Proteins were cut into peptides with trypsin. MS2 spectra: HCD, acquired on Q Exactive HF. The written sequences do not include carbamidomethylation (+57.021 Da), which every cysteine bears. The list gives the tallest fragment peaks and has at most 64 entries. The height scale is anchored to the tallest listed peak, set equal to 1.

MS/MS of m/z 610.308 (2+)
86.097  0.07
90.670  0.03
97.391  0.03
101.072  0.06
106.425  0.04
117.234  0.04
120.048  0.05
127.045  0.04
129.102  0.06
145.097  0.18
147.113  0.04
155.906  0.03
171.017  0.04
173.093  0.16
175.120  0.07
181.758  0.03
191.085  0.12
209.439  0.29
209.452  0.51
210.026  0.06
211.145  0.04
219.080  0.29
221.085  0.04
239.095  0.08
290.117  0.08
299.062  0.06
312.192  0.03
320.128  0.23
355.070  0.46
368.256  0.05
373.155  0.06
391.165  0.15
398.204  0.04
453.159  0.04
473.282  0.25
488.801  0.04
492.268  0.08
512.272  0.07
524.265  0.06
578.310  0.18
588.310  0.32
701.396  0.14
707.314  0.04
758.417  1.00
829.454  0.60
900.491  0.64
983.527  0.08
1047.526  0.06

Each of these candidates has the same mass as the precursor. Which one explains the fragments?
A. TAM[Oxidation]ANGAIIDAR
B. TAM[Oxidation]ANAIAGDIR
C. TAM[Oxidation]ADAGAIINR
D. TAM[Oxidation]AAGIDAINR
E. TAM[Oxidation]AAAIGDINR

Answer: D

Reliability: near certain, 99%
Labelled peaks:
86.097 L/I immonium
145.097 a2
173.093 b2
175.120 y1
191.085 int(AM[Oxidation]-CO)
219.080 int(AM[Oxidation])
290.117 int(AM[Oxidation]A)
320.128 b3
373.155 b4-H2O
391.165 b4
398.204 b5-CH4SO
473.282 y4
492.268 y10-CH4SO^2+
524.265 y10^2+
578.310 precursor-CH4SO^2+
588.310 y5
701.396 y6
758.417 y7
829.454 y8
900.491 y9
983.527 y10-CH4SO
1047.526 y10